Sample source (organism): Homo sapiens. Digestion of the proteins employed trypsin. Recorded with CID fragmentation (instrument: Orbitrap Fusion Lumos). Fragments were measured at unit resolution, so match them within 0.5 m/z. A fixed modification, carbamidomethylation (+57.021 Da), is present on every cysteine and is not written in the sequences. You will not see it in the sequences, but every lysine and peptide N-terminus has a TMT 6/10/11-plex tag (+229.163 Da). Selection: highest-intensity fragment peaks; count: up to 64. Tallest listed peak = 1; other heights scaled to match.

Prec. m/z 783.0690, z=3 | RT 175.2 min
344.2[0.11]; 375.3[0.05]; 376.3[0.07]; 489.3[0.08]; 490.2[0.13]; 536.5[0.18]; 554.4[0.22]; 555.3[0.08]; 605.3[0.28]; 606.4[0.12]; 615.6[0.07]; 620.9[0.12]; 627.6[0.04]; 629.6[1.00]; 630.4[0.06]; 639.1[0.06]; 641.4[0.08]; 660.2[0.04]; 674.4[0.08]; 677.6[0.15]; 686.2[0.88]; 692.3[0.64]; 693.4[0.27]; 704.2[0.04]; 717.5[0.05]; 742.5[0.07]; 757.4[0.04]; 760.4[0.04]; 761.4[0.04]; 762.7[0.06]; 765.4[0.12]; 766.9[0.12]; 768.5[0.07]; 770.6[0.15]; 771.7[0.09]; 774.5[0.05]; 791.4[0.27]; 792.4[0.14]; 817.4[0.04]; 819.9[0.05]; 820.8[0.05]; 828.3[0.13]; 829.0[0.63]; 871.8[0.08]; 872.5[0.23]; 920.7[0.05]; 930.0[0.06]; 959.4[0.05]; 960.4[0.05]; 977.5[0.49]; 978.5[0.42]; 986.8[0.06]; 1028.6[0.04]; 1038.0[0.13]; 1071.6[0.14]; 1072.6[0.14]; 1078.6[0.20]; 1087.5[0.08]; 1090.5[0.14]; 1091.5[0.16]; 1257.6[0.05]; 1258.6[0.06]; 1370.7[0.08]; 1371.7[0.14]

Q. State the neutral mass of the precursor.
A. From (m/z − 1.00728) × 3 we get 2346.185 Da.

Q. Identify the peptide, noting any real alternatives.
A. NPLSTSNQWLWVSDDTVR
Assignment confidence: 0.99

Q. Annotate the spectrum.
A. y3 375.3, y4 490.2, y5 605.3, y6 692.3, y7 791.4, y8 977.5, y8^2 489.3, y9 1090.5, b1 344.2, b3 554.4, b4 641.4, b5 742.5, b8 1071.6, b9 1257.6, b9^2 629.6, b10 1370.7, b10^2 686.2, b12^2 828.3, b13^2 871.8, b17^2 1087.5, y6-H2O 674.4, y8-H2O 959.4, y10-H2O 1258.6, b14-H2O^2 920.7, b16-H2O^2 1028.6, b3 M+1 555.3, y5 M+1 606.4, y6 M+1 693.4, y7 M+1 792.4

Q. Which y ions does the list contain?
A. y3, y4, y5, y6, y7, y8 and y9.

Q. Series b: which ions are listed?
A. b1, b3, b4, b5, b8, b9, b10, b12, b13 and b17.

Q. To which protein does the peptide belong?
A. Ubiquitin carboxyl-terminal hydrolase 30 (USP30, Q70CQ3), residues 465 to 482.